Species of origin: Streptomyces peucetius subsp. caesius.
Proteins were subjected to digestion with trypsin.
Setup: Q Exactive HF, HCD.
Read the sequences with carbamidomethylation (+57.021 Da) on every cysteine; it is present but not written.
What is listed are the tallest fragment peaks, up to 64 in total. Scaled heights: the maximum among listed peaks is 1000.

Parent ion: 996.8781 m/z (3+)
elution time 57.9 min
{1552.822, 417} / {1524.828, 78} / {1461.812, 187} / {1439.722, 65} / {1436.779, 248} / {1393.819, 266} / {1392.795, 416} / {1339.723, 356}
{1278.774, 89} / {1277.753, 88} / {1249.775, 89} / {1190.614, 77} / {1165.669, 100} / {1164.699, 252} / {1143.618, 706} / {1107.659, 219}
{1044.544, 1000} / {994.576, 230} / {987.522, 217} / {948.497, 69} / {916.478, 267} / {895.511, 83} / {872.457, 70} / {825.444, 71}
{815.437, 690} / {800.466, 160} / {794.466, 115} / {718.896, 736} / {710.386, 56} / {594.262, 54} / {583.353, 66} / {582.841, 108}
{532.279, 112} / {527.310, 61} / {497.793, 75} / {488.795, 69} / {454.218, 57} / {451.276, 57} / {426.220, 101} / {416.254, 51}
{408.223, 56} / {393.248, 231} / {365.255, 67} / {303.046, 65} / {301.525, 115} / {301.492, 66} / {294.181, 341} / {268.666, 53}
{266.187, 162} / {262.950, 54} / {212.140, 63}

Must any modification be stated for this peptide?
None to report.

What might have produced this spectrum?
IWARPAVTVLGIDCPPVVGATPSVQASAR
Est. probability: 99%
Alternative assignments: none in contention

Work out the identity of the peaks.
internal PPV: 294.181
internal PPVV: 393.248
y8++: 408.223
b9-H2O++: 488.795
b9++: 497.793
b4: 527.310
y5: 532.279
b11++: 582.841
y15-NH3++: 710.386
y15++: 718.896
b7: 794.466
y8: 815.437
b15++: 825.444
b8: 895.511
y9: 916.478
y10: 987.522
b9: 994.576
y11: 1044.544
b10: 1107.659
y12: 1143.618
b11: 1164.699
a12: 1249.775
b12: 1277.753
y14: 1339.723
b13: 1392.795
y15: 1436.779
a14: 1524.828
b14: 1552.822

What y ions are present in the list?
y5, y8, y9, y10, y11, y12, y14 and y15.

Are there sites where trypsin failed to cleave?
No missed sites.

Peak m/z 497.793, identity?
The m/z 497.793 peak is b9++, meaning the first 9 residues (IWARPAVTV), charge 2+.